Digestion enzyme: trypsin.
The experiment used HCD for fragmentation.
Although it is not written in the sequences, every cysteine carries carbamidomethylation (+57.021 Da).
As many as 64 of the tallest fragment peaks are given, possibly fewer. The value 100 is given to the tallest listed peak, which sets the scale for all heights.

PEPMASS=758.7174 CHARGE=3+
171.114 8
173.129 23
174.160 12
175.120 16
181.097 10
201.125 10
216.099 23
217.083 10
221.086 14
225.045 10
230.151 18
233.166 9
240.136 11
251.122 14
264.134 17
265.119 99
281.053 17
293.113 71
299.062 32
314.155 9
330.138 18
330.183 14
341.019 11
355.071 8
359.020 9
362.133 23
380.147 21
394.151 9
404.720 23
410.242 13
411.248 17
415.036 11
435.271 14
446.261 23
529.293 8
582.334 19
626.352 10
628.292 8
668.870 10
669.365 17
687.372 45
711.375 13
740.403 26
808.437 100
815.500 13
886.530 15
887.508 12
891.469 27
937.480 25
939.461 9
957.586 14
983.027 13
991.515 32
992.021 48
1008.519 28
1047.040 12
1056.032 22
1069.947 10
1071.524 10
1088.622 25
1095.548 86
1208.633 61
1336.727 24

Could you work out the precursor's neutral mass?
The value is 2273.130 Da, the product of (m/z − 1.00728) and 3.

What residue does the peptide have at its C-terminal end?
Arginine [R].

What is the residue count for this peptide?
The peptide has 19 residues.

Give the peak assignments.
173.129,SI-28 internal
175.120,y1
201.125,SI internal
217.083,ES internal
265.119,a2
293.113,b2
362.133,b3-18
380.147,b3
404.720,y6^2+
435.271,y3
582.334,y4
668.870,y11^2+
711.375,y5
808.437,y6
891.469,y15^2+
937.480,y7
991.515,y17^2+
992.021,y17^2+ isotope
1008.519,y8
1047.040,y18-18^2+
1056.032,y18^2+
1095.548,y9
1208.633,y10
1336.727,y11

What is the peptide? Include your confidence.
YESITDTQKLSAEPEFFIR
Estimated confidence: 0.99